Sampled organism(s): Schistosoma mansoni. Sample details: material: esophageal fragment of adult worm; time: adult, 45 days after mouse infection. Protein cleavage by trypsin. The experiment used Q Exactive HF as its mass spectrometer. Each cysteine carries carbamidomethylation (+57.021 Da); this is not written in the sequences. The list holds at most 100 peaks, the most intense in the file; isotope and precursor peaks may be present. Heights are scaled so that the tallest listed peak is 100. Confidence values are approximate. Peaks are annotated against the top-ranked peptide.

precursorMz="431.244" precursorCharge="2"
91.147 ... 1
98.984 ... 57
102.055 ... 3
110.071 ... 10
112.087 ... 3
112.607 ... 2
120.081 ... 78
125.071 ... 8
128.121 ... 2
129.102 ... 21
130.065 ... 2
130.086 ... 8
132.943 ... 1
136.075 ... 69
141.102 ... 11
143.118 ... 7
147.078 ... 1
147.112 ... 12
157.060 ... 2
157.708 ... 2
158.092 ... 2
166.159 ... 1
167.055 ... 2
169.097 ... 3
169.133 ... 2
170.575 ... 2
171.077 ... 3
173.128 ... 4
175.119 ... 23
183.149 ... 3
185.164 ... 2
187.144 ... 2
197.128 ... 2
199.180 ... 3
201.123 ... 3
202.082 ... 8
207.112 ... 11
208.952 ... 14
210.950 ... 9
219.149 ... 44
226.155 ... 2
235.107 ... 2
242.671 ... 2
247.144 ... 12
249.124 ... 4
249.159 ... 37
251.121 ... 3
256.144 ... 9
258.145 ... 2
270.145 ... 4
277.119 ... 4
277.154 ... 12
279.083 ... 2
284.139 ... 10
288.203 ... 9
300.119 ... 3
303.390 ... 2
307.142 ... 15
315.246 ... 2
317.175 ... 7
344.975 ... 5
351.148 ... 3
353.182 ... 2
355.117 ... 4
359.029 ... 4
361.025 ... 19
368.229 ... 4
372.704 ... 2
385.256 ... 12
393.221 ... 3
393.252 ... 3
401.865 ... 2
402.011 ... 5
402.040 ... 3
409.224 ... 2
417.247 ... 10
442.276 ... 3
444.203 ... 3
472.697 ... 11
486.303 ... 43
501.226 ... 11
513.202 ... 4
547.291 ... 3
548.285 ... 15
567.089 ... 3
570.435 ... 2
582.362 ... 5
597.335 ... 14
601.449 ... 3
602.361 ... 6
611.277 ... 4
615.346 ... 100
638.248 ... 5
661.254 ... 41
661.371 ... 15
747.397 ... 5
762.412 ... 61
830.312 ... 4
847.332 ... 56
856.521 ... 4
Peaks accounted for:
ion	m/z
y1	175.119
y2	288.203
y3	385.256
y4	486.303
y5	615.346
y6	762.412
b2	247.144
y1-NH3	158.092
y3-NH3	368.229
y5-H2O	597.335
y6-H2O^2	372.704
a2	219.149
imm E	102.055
imm R-NH3	112.087
imm F	120.081
Candidate sequences:
1. VFETPIR: 99%
Molecular formula: C40H64N10O11; Calculated monoisotopic mass: 860.4756 Da; Explained intensity: 37%; Cleavages seen: 6 of 6; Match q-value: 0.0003; Stretches of unproven order: none
Another precursor seems to contribute: LYAPWCGHCK, charge 3, m/z 431.19; its peaks: y1 147.112, b2 277.154, y2 307.142, y3 444.203, y4 501.226, y5 661.254, y6 847.332